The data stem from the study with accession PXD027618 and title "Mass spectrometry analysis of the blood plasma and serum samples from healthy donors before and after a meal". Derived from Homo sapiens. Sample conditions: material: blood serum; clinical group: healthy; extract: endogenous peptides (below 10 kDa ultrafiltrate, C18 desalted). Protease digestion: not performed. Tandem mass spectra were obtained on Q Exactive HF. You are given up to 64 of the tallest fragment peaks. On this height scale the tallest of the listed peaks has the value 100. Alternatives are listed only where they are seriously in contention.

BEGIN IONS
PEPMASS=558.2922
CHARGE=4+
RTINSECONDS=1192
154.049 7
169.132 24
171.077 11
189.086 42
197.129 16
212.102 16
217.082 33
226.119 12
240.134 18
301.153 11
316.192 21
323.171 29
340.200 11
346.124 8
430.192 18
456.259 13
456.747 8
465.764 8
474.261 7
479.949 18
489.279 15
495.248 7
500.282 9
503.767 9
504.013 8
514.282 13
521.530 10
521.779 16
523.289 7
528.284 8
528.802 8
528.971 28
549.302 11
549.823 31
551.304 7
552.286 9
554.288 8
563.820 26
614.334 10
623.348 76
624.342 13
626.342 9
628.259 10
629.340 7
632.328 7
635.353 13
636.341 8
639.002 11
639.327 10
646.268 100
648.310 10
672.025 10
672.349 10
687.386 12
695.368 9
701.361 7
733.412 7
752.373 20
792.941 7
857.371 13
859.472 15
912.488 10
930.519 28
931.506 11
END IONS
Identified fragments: 316.192 y3, 623.348 y12++, 687.386 y13++, 792.941 y15++, 528.971 y15+++, 672.025 y19+++, 217.082 b2, 346.124 b3, 646.268 b6, 857.371 b8, 639.002 b18+++, 614.334 y12-H2O++, 628.259 b6-H2O, 189.086 a2, 301.153 int(KGD), 340.200 int(PNK), 430.192 int(EKGD)
Candidate: SEEKGDPNKPSGFRSVKAPVT
Confidence: 0.90
Could also be: none found
Modified residues: none | Formula: C96H156N28O33 | Mass error: +0.3 ppm | Share of listed intensity explained: 42% | Bonds covered: 6 of 20 | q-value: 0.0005 | From protein: PDZ and LIM domain protein 1 (PDLIM1, O00151) | Organism: Homo sapiens | Observed mass: 2229.140 Da | Order not shown by the fragments: S1-E2, K4-D6, P7-N8, P10-A18, P19-T21